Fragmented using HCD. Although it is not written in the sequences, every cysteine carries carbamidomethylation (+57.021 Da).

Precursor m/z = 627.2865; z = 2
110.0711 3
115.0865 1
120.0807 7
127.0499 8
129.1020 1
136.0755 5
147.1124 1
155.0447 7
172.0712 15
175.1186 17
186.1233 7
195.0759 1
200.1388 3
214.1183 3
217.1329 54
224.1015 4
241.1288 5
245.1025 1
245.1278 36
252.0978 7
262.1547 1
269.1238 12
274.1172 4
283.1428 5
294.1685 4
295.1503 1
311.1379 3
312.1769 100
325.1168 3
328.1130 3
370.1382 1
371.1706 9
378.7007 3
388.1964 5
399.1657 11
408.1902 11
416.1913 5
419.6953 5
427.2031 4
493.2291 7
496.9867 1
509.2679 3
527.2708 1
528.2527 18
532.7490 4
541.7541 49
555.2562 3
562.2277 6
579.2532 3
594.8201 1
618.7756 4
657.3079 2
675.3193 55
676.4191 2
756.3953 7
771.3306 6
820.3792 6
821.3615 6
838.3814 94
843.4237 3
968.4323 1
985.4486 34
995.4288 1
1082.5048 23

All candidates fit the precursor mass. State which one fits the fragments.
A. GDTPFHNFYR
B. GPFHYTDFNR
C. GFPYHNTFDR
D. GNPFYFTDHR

Pick D, GNPFYFTDHR. The counts of b and y ions that match are 1 for A, 2 for B, 1 for C and 15 for D.

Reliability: 0.99
Annotated peaks: 175.1186: y1, 312.1769: y2, 427.2031: y3, 528.2527: y4, 675.3193: y5, 838.3814: y6, 419.6953: y6 2+, 985.4486: y7, 493.2291: y7 2+, 1082.5048: y8, 541.7541: y8 2+, 172.0712: b2, 269.1238: b3, 416.1913: b4, 579.2532: b5, 294.1685: y2-H2O, 295.1503: y2-NH3, 657.3079: y5-H2O, 820.3792: y6-H2O, 821.3615: y6-NH3, 968.4323: y7-NH3, 532.7490: y8-H2O 2+, 155.0447: b2-NH3, 252.0978: b3-NH3, 399.1657: b4-NH3, 562.2277: b5-NH3, 241.1288: a3, 388.1964: a4, 618.7756: p-NH3 2+, 217.1329: internal-PF-CO, 245.1278: internal-PF, 283.1428: internal-FY-CO, 311.1379: internal-FY, 408.1902: internal-PFY, 555.2562: internal-PFYF, 771.3306: internal-PFYFTD, 110.0711: H immonium, 120.0807: F immonium, 136.0755: Y immonium